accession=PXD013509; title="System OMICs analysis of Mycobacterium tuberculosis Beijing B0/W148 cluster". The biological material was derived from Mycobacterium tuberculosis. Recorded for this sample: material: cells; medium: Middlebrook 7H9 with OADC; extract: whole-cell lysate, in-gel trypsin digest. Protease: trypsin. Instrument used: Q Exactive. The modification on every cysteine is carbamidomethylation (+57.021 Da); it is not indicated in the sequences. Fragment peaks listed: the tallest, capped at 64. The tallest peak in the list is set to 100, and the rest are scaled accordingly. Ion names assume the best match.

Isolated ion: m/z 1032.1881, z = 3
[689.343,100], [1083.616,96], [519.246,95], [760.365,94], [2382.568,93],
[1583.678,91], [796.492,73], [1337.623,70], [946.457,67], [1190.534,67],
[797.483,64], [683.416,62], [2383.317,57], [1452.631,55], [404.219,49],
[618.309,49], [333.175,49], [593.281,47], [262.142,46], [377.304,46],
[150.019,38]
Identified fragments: 262.142: y2 +DK, 333.175: y3 +A, 404.219: y4 +A, 519.246: y5 +D, 618.309: y6 +V, 689.343: y7 +A, 1190.534: y12, 1337.623: y13 +F, 1452.631: y14 +D, 1583.678: y15 +M, 683.416: b7, 796.492: b8 +L, 1083.616: b11 +ESA
Peptide call: AGVKDVILESAITTIMDFEDSVAAVDAADK 90%
Modified residues: none | Elemental formula: C134H220N32O49S | Precursor error: -0.1 ppm | Share of listed intensity explained: 64% | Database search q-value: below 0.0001 | From protein: Malate synthase G (glcB, P9WK17) | Position in protein: 255-284 | Taxon: Mycobacterium tuberculosis | Precursor neutral mass: 3093.542 Da